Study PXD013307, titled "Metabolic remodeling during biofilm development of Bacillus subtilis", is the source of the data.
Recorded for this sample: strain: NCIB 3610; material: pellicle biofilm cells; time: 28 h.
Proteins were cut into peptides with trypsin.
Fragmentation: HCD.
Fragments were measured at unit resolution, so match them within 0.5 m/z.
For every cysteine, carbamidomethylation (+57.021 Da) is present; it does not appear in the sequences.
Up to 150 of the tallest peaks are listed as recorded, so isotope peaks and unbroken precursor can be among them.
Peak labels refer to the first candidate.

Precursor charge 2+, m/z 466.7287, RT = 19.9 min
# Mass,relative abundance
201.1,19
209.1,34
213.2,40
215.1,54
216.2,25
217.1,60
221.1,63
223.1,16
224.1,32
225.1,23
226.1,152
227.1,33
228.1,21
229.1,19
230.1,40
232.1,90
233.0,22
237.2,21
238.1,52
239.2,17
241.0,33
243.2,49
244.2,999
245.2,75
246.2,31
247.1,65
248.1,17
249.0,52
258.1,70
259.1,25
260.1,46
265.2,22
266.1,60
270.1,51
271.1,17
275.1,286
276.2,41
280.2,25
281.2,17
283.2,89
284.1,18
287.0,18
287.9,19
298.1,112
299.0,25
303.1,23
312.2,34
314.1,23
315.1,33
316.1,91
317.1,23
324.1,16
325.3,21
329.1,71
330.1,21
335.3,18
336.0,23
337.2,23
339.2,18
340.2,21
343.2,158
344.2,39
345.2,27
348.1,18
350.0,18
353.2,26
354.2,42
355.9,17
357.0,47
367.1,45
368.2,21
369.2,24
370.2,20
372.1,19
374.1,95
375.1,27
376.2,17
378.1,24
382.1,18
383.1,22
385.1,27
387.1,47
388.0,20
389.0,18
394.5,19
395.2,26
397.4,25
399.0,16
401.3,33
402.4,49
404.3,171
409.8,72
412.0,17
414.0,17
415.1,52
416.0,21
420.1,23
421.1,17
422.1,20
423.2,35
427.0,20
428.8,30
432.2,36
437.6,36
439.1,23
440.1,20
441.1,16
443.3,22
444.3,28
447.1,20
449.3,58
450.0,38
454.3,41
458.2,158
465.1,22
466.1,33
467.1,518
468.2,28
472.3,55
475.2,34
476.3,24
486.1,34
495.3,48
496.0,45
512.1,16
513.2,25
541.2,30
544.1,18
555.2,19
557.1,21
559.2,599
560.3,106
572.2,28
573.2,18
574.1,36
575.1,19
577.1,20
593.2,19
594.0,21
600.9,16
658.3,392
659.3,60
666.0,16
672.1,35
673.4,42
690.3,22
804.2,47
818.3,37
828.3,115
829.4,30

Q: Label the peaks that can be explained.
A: 244.2 (y2 +PK); 343.2 (y3 +V); 472.3 (y4 +E); 559.2 (y5 +S); 658.3 (y6 +V); 818.3 (y7 +C); 275.1 (b2 +NC); 374.1 (b3 +V); 226.1 (y2-H2O); 572.2 (b5-H2O); 375.1 (b3 iso1); 560.3 (y5 iso1); 659.3 (y6 iso1)

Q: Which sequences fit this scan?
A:
1) NCVSEVPK, probability 0.99

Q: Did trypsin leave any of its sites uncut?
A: Zero.